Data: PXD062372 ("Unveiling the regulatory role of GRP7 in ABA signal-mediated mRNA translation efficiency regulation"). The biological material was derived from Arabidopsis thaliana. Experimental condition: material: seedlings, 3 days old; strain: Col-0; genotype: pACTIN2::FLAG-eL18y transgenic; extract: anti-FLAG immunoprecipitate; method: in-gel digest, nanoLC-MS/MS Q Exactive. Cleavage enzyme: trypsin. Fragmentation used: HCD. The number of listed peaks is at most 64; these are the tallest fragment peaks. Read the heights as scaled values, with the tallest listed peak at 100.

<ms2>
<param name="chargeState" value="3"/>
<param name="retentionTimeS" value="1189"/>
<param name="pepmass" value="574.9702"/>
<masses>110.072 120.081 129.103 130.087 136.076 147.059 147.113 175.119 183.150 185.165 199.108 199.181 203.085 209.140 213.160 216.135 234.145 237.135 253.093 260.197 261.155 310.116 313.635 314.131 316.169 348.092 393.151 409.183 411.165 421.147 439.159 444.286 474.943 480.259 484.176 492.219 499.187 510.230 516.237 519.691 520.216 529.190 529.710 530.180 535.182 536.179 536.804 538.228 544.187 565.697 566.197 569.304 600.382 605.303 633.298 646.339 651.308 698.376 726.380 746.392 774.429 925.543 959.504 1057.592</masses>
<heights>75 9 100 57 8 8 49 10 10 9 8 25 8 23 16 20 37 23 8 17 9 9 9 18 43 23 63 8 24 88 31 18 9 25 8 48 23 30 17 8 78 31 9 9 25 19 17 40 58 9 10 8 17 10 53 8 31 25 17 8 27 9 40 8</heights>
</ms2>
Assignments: 147.113 y1, 234.145 y2, 444.286 y4, 600.382 y5, 774.429 y6, 959.504 y8, 480.259 y8^2, 536.804 y9^2, 439.159 b4, 538.228 b5, 651.308 b6, 129.103 y1-H2O, 130.087 y1-NH3, 216.135 y2-H2O, 421.147 b4-H2O, 520.216 b5-H2O, 633.298 b6-H2O, 746.392 b7-H2O, 411.165 a4, 510.230 a5, 569.304 precursor-NH3^3, 185.165 int VI-CO, 209.140 int HV-CO, 213.160 int VI, 237.135 int HV, 253.093 int DH, 310.116 int GDH, 409.183 int GDHV, 516.237 int GQC[Propionamide]R, 110.072 immonium H
Rank 1: EGDHVIIGQC[Propionamide]RPLSK (fairly confident, 90%)
Mods: propionamide on C10
Chemical formula: C73H123N23O23S
Theoretical neutral mass: 1721.8883 Da
Bonds covered: 9 of 14
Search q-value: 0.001
From protein: Small ribosomal subunit protein uS17x (RPS11C, P42733)
Residues whose order the peaks leave open: E1-H4, G8-Q9, P12-L13